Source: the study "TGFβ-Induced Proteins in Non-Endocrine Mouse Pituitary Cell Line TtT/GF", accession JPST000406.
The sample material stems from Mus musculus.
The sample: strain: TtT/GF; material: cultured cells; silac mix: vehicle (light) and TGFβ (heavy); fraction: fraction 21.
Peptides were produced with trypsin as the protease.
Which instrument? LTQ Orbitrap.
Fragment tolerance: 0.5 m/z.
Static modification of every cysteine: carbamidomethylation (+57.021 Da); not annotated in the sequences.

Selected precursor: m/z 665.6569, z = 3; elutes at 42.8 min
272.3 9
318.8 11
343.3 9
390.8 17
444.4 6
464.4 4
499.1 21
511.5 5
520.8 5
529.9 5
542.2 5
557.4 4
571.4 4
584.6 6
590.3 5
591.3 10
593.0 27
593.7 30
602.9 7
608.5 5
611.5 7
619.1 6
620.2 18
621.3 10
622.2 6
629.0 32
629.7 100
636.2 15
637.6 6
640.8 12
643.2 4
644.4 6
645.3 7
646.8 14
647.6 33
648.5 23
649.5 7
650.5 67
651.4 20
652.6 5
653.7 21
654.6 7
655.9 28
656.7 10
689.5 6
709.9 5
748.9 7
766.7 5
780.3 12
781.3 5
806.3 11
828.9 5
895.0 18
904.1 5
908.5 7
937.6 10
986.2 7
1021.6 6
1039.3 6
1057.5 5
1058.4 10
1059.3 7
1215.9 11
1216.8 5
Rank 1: TSLR(+6.02)PQTFYDGSHCSAR(+6.02)
Posterior probability: 0.99
Other candidates: nothing close
Molecular formula: C71[13C]12H127N27O28S
Precursor mass error: +1.1 ppm
Matched intensity: 23%
Protein match: S-methyl-5'-thioadenosine phosphorylase (Mtap, Q9CQ65)
Position in protein: 117-133
Taxon: Mus musculus
Precursor neutral mass: 1993.949 Da
Order taken from the database: T1-S2, L3-R4, P5-Q6, T7-F8, Y9-D10, G11-S12, S15-R17
Identified fragments: 499.1 is y4 | 636.2 is y5 | 318.8 is y5^2 | 780.3 is y7 | 390.8 is y7^2 | 1058.4 is y9 | 529.9 is y9^2 | 653.7 is y11^2 | 904.1 is y15^2 | 464.4 is b4 | 689.5 is b6 | 937.6 is b8 | 608.5 is b10^2 | 748.9 is b13^2 | 828.9 is b14^2 | 895.0 is y15-H2O^2 or y8 | 781.3 is y7 M+1 | 1059.3 is y9 M+1